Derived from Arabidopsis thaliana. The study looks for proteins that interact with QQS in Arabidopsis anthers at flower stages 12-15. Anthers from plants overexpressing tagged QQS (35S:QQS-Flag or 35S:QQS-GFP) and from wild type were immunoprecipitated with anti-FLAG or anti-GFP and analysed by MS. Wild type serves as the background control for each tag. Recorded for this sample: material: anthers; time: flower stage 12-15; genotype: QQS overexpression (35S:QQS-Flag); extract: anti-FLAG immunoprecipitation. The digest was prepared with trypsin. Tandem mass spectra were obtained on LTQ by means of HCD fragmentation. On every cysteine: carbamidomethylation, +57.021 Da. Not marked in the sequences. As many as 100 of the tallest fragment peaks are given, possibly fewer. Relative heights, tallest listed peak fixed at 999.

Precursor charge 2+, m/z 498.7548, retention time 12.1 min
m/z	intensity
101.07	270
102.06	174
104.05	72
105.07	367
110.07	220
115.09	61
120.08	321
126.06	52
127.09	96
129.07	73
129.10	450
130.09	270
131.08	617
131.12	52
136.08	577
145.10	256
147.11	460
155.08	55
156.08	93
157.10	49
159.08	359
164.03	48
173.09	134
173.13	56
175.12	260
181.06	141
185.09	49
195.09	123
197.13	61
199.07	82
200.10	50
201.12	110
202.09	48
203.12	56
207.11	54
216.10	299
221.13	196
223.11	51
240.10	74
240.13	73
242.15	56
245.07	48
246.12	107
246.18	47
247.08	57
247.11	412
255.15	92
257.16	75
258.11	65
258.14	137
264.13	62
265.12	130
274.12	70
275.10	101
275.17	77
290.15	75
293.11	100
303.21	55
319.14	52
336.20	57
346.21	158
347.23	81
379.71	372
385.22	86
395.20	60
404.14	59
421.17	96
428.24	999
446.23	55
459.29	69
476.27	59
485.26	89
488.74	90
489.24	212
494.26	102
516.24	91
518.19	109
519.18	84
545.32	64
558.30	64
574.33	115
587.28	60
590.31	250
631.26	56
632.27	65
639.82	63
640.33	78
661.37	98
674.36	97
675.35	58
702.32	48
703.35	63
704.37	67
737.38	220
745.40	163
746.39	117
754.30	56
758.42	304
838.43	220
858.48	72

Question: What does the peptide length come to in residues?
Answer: Peptide length = 9 residues.

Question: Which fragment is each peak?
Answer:
- 147.11: y1
- 246.18: y2
- 347.23: y3
- 476.27: y4
- 590.31: y5
- 737.38: y6
- 838.43: y7
- 159.08: b2
- 129.10: y1-H2O
- 130.09: y1-NH3
- 446.23: y8-H2O 2+
- 131.08: a2
- 102.06: immonium E
- 120.08: immonium F

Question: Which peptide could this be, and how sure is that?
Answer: SATFNETVK
Assignment confidence: 99%

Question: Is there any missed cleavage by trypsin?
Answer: No missed cleavages.

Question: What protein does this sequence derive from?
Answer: DEAD-box ATP-dependent RNA helicase 38 (RH38, Q93ZG7), residues 280 to 288 (not unique: other genes encoding it, 3).

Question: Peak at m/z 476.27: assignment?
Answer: m/z: 476.27 | Ion: y4 | Description: the last 4 residues (ETVK), charge 1+